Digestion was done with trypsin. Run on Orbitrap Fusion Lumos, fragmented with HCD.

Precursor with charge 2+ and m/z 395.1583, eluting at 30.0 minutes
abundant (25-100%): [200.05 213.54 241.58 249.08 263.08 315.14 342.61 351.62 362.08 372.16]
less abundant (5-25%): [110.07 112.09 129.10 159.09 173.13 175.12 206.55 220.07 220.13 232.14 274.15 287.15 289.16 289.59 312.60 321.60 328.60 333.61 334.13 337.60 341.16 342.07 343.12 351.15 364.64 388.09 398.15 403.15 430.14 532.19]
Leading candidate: [Gln->pyro-Glu]-QSSGPEMA, probability 60%
Precursor neutral mass: 788.302 Da
Peak annotations:
- 343.12: b4+